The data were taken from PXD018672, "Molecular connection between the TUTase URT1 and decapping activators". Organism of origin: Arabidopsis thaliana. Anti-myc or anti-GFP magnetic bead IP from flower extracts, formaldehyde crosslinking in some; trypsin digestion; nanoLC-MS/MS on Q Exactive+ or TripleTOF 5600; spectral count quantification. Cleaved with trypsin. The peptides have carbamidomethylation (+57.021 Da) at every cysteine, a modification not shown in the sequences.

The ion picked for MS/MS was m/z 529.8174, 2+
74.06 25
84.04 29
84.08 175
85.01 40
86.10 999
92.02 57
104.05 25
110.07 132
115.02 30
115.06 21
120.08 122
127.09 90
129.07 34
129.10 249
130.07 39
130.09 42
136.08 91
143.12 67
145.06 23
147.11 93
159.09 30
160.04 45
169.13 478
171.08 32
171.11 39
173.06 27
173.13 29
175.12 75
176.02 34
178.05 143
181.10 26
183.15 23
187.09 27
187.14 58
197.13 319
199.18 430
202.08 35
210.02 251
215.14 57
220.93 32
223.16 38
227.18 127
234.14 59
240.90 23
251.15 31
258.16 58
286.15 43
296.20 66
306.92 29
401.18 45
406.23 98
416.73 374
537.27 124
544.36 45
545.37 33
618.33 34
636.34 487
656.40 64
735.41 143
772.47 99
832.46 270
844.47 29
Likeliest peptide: LLPVVMTASK - 0.99
PTMs: none; Chemical formula: C48H87N11O13S; Monoisotopic mass: 1057.6206 Da; Share of listed intensity explained: 67%; Neutral mass: 1057.620 Da; Order taken from the database: T7-A8
Assignments:
74.06 25 immonium T
84.04 29 unknown
84.08 175 immonium K-NH3
85.01 40 unknown
86.10 999 immonium L/I
92.02 57 unknown
104.05 25 immonium M
110.07 132 unknown
115.02 30 unknown
115.06 21 unknown
120.08 122 unknown
127.09 90 unknown
129.07 34 unknown
129.10 249 y1-H2O
130.07 39 unknown
130.09 42 y1-NH3
136.08 91 unknown
143.12 67 unknown
145.06 23 unknown
147.11 93 y1
159.09 30 unknown
160.04 45 unknown
169.13 478 internal PV-CO
171.08 32 unknown
171.11 39 unknown
173.06 27 unknown
173.13 29 unknown
175.12 75 unknown
176.02 34 unknown
178.05 143 unknown
181.10 26 unknown
183.15 23 unknown
187.09 27 unknown
187.14 58 unknown
197.13 319 internal PV
199.18 430 a2
202.08 35 unknown
210.02 251 unknown
215.14 57 unknown
220.93 32 unknown
223.16 38 unknown
227.18 127 b2
234.14 59 y2
240.90 23 unknown
251.15 31 unknown
258.16 58 unknown
286.15 43 unknown
296.20 66 internal PVV
306.92 29 unknown
401.18 45 unknown
406.23 98 y4
416.73 374 y8^2+
537.27 124 y5
544.36 45 unknown
545.37 33 unknown
618.33 34 y6-H2O
636.34 487 y6
656.40 64 unknown
735.41 143 y7
772.47 99 unknown
832.46 270 y8
844.47 29 unknown